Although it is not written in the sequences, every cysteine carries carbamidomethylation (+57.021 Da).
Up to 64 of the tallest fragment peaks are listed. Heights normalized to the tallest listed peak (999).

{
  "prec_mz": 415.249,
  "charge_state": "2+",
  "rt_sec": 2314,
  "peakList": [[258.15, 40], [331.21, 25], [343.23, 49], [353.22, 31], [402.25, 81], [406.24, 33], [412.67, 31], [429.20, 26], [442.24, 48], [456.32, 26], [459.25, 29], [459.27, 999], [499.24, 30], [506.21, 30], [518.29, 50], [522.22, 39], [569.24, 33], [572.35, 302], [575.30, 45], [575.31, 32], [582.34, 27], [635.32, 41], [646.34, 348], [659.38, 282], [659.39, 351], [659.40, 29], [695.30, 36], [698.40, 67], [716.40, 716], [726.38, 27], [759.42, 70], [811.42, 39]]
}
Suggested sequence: LGSIGAGVR
Assignment confidence: 0.99
PTMs: none | Elemental formula: C35H64N12O11 | Monoisotopic mass: 828.4818 Da | Neutral mass: 828.483 Da | Order taken from the database: G7-R9
Assignments: 459.27 y5 | 716.40 y8 | 659.39 y7 | 572.35 y6 | 402.25 y4 | 698.40 y8-H2O | 442.24 y5-NH3 | 406.24 precursor-H2O²⁺ | 331.21 y3

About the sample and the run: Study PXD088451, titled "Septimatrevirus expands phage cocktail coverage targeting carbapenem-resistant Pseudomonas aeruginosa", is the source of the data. Proteolysis was carried out with trypsin. For these measurements the instrument was timsTOF HT.